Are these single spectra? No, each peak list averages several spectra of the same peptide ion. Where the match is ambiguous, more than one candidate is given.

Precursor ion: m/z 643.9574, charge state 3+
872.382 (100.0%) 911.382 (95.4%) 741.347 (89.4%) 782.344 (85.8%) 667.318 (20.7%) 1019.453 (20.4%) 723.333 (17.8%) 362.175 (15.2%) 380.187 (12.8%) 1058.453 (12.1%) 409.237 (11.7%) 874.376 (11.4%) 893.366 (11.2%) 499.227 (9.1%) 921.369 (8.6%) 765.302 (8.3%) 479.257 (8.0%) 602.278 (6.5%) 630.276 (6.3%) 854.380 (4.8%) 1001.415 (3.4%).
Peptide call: ELHVFDMFEDEEYVK
Assignment confidence: near certain, 99%
Other contenders: nothing close
PTMs: none; Elemental formula: C88H124N18O29S; Theoretical neutral mass: 1928.8502 Da; Intensity explained: 92%; Order not shown by the fragments: E1-H3, F5-D6, Y13-K15
Ions assigned:
* 872.382 = b7
* 911.382 = y7
* 741.347 = b6
* 782.344 = y6
* 667.318 = y5
* 1019.453 = b8
* 723.333 = b6-H2O
* 362.175 = b3-H2O
* 380.187 = b3
* 1058.453 = y8
* 409.237 = y3
* 893.366 = y7-H2O
* 499.227 = HVFD internal
* 479.257 = b4
* 854.380 = b7-H2O

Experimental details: Organism: Zea mays. Precursors were fragmented using CID.